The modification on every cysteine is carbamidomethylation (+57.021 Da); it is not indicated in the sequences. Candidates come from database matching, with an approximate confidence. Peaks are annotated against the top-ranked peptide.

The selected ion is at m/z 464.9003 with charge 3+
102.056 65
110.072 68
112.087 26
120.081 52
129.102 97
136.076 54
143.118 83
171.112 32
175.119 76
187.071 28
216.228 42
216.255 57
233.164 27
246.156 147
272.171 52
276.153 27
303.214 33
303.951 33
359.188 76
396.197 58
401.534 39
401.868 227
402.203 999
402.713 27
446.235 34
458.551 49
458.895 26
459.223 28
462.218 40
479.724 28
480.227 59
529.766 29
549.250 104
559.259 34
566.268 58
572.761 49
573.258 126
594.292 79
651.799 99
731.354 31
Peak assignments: 276.153 is y2; 462.218 is y4; 549.250 is y5; 171.112 is b2; 731.354 is b7; 129.102 is y1-18; 143.118 is a2; 458.895 is p-18^3; 459.223 is p-17^3; 102.056 is E immonium
Plausible peptides:
  AVEKDTSLSGEEK | strong
Formula: C57H97N15O25
Calculated mass: 1391.6780 Da
Mass error: +0.8 ppm

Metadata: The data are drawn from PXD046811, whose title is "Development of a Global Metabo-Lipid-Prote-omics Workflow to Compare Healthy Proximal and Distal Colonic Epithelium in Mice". Sample organism: Mus musculus. Conditions of this sample: genotype: wild type; health: healthy. The peptides result from digestion with trypsin. Data were collected with HCD fragmentation on Q Exactive HF-X.